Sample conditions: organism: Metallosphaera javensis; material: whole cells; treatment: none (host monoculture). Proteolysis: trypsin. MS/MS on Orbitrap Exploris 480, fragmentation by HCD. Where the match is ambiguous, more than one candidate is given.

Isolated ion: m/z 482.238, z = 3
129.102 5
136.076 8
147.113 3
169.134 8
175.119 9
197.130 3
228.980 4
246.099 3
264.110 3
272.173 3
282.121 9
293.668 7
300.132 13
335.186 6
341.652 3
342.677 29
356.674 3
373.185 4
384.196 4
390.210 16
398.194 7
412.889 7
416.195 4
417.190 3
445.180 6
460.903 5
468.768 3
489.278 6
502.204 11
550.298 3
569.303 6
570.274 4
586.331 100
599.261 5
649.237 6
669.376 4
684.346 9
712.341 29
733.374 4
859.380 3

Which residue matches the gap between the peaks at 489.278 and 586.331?
A gap of 97.053 fits proline (P), residue mass 97.053.

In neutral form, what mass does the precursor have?
1443.692 Da. Working: subtract the proton mass 1.00728 from the m/z, then multiply by 3.

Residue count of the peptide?
Peptide length = 13 residues.

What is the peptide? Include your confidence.
GSHYGPIM(ox)PVSQR
Probability correct: 99%
Alternatives: n/a

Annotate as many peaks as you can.
immonium Y	136.076
internal PV-CO	169.134
y1	175.119
internal PV	197.130
b3-H2O	264.110
b3	282.121
y5 2+	293.668
b6 2+	300.132
b7 2+	356.674
y3-NH3	373.185
y3	390.210
a4	417.190
b4	445.180
precursor-CH4SO 3+	460.903
y4	489.278
b5	502.204
y5-NH3	569.303
y5	586.331
b6	599.261
a7	684.346
b7	712.341
b8	859.380